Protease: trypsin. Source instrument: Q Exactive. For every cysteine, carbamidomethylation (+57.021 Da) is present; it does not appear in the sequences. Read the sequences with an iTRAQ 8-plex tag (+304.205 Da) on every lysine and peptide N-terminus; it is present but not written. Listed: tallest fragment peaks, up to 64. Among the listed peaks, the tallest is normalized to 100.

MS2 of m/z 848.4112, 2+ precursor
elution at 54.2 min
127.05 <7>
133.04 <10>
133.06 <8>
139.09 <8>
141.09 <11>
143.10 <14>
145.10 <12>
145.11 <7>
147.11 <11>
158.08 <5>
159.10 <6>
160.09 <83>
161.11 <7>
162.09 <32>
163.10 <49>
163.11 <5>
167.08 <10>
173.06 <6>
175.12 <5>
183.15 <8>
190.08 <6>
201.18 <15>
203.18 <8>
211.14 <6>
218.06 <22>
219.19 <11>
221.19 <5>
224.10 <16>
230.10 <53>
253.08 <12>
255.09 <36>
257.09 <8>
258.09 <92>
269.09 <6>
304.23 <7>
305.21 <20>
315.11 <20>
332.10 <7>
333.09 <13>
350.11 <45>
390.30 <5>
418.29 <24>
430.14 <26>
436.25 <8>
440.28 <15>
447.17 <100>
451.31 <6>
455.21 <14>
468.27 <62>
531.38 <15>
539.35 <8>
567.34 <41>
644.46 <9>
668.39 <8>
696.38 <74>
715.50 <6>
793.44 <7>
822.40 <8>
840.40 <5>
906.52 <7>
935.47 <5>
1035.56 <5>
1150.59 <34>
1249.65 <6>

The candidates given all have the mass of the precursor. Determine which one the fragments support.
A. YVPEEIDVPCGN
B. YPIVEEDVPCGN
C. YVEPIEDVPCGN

Answer: C
Totals of matched b and y ions: 10 for A, 9 for B and 12 for C.

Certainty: secure
Peak labels:
y4	447.17
b3	696.38
b1	468.27
y3	350.11
b2	567.34
b7	1150.59
y4-NH3	430.14
intact tag	305.21
int PCG	315.11
a1	440.28
int PIED	455.21
y3-NH3	333.09
immonium C(cam)	133.04
a3	668.39
a2	539.35
y1	133.06
y3-H2O	332.10
b5	906.52
b4	793.44
y2	190.08
b8	1249.65
y2-NH3	173.06
b6	1035.56